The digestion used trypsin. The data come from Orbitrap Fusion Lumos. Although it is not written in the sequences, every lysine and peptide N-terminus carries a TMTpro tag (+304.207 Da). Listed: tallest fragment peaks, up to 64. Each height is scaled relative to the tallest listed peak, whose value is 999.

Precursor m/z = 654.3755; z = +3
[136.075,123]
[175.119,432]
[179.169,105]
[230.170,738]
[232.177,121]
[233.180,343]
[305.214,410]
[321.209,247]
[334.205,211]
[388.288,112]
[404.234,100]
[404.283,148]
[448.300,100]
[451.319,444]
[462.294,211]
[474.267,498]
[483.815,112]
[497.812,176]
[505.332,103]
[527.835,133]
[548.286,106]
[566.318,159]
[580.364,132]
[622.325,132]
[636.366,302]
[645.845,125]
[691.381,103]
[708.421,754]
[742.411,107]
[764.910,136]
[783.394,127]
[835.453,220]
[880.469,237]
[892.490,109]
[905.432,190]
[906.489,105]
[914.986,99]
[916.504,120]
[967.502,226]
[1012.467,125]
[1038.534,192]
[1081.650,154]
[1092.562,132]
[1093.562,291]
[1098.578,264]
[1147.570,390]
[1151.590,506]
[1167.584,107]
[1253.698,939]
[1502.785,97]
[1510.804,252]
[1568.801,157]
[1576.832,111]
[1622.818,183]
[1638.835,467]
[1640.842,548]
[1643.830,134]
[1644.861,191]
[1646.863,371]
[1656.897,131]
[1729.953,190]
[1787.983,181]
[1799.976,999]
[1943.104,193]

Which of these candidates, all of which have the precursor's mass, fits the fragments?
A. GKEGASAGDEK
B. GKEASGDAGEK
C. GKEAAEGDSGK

Which one? B, GKEASGDAGEK. Totals of matched b and y ions: 7 for A, 13 for B and 7 for C.

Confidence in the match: high
Peak labels: 305.214 tag ion | 451.319 y1 | 462.294 b3^2 | 497.812 b4^2 | 580.364 y2 | 691.381 b9^2 | 708.421 y4 | 880.469 y6 | 967.502 y7 | 1038.534 y8 | 1081.650 b5 | 1167.584 y9 | 1253.698 b7 | 1510.804 b10